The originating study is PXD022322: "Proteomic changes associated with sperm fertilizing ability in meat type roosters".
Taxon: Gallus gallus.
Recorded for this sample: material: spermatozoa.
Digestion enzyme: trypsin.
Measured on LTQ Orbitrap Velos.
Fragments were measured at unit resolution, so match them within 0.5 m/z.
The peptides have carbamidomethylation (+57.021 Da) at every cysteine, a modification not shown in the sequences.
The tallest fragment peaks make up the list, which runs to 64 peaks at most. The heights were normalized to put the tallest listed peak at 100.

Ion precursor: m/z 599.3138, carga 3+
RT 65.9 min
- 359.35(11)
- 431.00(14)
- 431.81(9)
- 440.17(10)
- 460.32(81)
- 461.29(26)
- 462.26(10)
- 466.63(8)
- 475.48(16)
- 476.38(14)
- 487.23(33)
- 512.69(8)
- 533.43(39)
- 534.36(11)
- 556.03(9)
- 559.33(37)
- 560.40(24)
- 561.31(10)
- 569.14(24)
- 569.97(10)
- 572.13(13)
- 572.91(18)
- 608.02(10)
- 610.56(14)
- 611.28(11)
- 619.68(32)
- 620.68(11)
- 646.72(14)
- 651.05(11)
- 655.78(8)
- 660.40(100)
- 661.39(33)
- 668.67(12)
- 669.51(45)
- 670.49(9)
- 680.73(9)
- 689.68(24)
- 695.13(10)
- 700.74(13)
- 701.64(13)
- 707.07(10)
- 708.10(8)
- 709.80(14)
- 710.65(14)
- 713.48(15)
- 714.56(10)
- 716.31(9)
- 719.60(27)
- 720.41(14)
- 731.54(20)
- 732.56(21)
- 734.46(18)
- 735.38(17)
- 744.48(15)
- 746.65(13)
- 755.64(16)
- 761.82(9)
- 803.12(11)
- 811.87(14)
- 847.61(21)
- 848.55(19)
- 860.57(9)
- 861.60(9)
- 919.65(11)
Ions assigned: 660.40 -> y6, 460.32 -> y4, 533.43 -> b9++, 559.33 -> y5, 661.39 -> y6 isotope, 619.68 -> b11++, 719.60 -> b13++, 461.29 -> y4 isotope, 569.14 -> b10++, 847.61 -> b7, 731.54 -> y7, 734.46 -> b6, 475.48 -> y9++, 359.35 -> y3
Interpretation: KYSPEEIAM[+15.9949]ATVTALR (prob. 99%)
Modified residues: oxidation on M9
Molecular formula: C78H130N20O26S
Calculated mass: 1794.9186 Da
Precursor mass error: +0.5 ppm
Backbone bonds with an ion: 7 of 15
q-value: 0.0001